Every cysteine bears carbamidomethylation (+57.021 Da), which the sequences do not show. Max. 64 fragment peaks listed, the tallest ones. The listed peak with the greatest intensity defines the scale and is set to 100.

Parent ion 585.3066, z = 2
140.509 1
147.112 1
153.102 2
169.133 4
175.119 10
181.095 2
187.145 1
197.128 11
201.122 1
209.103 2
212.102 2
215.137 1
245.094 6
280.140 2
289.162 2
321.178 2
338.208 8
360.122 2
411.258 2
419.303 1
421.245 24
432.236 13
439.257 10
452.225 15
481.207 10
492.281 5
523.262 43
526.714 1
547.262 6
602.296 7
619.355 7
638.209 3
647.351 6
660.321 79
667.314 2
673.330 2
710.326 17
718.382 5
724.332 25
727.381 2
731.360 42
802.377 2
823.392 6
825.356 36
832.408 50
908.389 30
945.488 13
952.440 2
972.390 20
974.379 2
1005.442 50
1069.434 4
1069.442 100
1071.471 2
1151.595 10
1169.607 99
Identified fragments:
175.119: y1
289.162: y2
452.225: y3
523.262: y4
660.321: y5
731.360: y6
832.408: y7
945.488: y8
338.208: b3
439.257: b4
647.351: b6
718.382: b7
321.178: b3-NH3
421.245: b4-H2O
492.281: b5-H2O
197.128: a2
411.258: a4
619.355: a6
1169.607: prec
187.145: int(LT-CO)
209.103: int(AH)
215.137: int(LT)
280.140: int(AHA)
Plausible peptides: {"[Gln->pyro-Glu]-QILTAHAYNR": "near certain"}
Monoisotopic mass: 1168.5989 Da
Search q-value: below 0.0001
Neutral mass: 1168.599 Da

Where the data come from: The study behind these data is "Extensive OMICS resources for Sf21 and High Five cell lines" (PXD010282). Species in the dataset: Spodoptera frugiperda and Trichoplusia ni. Recorded for this sample: strain: High Five; material: cells; extract: tryptic peptides, high pH reversed-phase prefractionated; method: MaxQuant Andromeda peak list, HCD FTMS. Cleaved with trypsin. Where isotope peaks gave a fragment's charge, it was converted to its singly charged m/z.